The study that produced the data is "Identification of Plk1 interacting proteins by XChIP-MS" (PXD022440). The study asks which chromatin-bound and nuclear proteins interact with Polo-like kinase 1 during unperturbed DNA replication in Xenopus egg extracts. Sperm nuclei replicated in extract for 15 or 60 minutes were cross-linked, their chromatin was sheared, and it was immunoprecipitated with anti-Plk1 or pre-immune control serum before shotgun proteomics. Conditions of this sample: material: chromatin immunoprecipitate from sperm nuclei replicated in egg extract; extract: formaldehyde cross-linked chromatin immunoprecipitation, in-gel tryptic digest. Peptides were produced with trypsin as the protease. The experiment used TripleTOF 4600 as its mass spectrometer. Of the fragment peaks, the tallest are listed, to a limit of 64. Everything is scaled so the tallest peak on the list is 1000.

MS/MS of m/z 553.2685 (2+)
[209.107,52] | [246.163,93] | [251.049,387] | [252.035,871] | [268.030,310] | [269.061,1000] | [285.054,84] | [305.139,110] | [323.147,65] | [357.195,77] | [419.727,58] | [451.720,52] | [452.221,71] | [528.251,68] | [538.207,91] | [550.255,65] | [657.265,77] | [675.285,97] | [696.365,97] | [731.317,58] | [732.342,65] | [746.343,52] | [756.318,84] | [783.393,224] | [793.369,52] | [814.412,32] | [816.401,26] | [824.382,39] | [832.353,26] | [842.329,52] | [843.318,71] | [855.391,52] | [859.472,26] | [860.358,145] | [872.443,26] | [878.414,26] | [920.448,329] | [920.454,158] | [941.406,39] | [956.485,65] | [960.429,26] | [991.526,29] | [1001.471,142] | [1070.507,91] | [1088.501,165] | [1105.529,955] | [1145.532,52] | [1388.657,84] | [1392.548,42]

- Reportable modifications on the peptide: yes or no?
  No modifications to list.

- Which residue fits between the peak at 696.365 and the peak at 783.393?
  The match is serine (S): gap 87.028, residue mass 87.032.

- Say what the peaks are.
  696.365 → y6
783.393 → y7 +S
920.448 → y8 +H
323.147 → b3 +NAH
731.317 → b7
860.358 → b8 +E
451.720 → y8-H2O^2+
452.221 → y8-NH3^2+
305.139 → b3-H2O
843.318 → b8-NH3
941.406 → b9-H2O
1105.529 → p

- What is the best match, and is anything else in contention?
  NAHSGTYEVK (99%)

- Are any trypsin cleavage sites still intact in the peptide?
  No, none.

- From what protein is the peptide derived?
  Translocon-associated protein subunit delta (ssr4.L, Q91868), residues 93 to 102; number of other genes with the same peptide: 2.

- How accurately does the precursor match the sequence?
  Computed m/z 553.2673, giving +2.2 ppm error.